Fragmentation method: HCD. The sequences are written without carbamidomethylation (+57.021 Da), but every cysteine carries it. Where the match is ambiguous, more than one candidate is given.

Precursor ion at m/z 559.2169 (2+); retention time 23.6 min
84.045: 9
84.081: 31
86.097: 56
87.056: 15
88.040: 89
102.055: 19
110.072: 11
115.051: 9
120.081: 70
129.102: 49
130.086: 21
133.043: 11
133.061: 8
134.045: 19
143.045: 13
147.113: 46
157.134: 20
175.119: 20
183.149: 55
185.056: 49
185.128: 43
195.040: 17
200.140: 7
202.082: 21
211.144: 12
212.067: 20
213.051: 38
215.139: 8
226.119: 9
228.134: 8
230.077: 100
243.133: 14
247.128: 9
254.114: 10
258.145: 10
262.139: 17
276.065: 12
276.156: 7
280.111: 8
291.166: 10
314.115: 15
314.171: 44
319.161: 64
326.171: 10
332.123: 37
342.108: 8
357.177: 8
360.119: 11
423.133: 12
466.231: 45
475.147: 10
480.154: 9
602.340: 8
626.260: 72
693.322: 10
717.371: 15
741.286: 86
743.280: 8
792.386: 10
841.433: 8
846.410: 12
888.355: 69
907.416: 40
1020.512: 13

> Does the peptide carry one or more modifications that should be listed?
No reportable modification.

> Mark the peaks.
y(1) +K	147.11
y(2) +D	262.14
y(3) +G	319.16
y(4) +F	466.23
y(5) +C	626.26
y(6) +D	741.29
y(7) +F	888.36
b(2) +DN	230.08
y(1)-H2O	129.10
y(1)-NH3	130.09
b(2)-H2O	212.07
b(2)-NH3	213.05
b(3)-NH3	360.12
b(4)-NH3	475.15
a(1)	88.04
a(2)	202.08
internal-DC	276.07
internal-FDC	423.13
internal-DCFG	480.15
K-NH3 immonium	84.08
N immonium	87.06
F immonium	120.08
C(cam) immonium	133.04

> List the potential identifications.
DNFDCFGDK
Match confidence: 99%

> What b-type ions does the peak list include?
b2.